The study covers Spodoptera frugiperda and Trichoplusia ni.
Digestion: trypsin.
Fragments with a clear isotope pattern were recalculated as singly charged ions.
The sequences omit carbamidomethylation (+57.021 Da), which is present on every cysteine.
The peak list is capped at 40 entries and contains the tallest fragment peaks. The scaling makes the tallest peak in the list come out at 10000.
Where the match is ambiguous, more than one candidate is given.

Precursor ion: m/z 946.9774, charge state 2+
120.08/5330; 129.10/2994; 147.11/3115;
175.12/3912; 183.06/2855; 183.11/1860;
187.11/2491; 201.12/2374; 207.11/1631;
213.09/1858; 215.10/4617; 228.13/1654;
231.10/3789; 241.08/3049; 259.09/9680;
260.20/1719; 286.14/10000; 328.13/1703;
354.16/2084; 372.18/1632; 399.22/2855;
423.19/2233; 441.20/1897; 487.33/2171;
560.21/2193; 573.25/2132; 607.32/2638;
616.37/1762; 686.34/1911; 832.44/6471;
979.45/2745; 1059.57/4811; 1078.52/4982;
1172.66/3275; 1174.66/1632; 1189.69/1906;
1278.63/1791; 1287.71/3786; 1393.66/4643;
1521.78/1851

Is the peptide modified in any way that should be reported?
No reportable modification.

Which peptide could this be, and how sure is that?
EELSFDNLLSEENLIK
Estimated confidence: 95%
Other contenders: none found

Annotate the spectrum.
imm F (120.08), y1-H2O (129.10), y1 (147.11), a2 (231.10), b2-H2O (241.08), b2 (259.09), y2 (260.20), b3-H2O (354.16), b3 (372.18), b4-H2O (441.20), y4 (487.33), y5 (616.37), y7 (832.44), y10 (1172.66), y13 (1521.78)

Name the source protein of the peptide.
Histone-lysine N-methyltransferase (LOC118276213, A0A9R0DEM9, Spodoptera frugiperda), residues 204 to 219.